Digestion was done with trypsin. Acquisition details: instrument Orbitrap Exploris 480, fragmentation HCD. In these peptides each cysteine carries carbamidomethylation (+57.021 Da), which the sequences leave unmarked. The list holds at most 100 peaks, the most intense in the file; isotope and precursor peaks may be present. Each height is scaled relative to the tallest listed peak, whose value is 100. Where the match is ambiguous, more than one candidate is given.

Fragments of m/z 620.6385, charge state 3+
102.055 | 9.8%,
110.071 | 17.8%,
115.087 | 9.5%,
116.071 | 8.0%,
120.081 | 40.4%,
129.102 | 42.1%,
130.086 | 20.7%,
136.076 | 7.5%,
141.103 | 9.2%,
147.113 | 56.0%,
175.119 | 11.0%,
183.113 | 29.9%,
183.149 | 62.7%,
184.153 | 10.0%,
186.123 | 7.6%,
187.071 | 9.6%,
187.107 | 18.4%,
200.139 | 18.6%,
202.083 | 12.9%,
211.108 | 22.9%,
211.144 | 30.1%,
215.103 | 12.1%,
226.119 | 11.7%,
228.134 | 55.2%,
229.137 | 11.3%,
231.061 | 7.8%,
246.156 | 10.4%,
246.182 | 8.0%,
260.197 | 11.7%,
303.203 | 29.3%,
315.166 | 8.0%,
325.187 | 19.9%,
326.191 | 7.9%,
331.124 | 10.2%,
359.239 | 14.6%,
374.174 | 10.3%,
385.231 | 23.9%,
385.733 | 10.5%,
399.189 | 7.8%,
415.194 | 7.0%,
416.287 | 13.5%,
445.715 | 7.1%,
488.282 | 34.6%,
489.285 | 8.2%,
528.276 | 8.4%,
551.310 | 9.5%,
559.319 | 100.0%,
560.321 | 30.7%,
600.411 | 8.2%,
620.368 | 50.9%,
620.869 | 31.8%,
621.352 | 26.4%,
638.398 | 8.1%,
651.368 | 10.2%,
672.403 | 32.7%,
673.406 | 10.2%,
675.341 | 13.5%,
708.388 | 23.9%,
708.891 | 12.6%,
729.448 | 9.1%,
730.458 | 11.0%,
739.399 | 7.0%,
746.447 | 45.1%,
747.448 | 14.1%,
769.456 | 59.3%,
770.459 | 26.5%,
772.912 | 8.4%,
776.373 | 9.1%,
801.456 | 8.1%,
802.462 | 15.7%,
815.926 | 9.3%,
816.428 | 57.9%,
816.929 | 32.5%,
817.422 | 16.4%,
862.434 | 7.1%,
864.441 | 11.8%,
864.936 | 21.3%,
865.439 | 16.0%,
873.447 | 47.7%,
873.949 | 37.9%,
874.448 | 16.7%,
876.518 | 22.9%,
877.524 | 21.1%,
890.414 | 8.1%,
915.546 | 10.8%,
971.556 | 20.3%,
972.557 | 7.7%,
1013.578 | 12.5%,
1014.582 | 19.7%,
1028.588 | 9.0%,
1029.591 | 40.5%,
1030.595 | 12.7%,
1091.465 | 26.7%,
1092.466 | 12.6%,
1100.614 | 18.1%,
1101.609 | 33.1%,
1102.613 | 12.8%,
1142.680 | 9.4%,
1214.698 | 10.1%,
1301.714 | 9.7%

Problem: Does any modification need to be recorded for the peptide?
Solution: No, nothing to report.

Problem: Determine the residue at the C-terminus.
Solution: R = arginine.

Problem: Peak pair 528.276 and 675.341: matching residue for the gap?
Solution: The gap comes to 147.065. The residue that fits is phenylalanine (F), residue mass 147.068.

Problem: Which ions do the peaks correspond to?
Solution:
m/z 102.055: imm. E
m/z 120.081: imm. F
m/z 175.119: y1
m/z 186.123: b2
m/z 246.156: y2
m/z 359.239: y3
m/z 385.231: y7++
m/z 385.733: y7++ iso1
m/z 415.194: b4
m/z 488.282: y4
m/z 489.285: y4 iso1
m/z 528.276: b5
m/z 559.319: y5
m/z 560.321: y5 iso1
m/z 672.403: y6
m/z 673.406: y6 iso1
m/z 675.341: b6
m/z 769.456: y7
m/z 770.459: y7 iso1
m/z 1091.465: b10
m/z 1092.466: b10 iso1

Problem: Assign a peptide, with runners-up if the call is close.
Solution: GKNDLFADDDPLAELAR, 90%
Looks chimeric with: INSENSLSHFEALLGVK, charge 3, m/z 619.99; its peaks: y1 147.113, b2 228.134, y2 246.182, y3 303.203, b3 315.166, y4 416.287, y6 600.411, y7 729.448, y8 876.518, y9 1013.578, y10 1100.614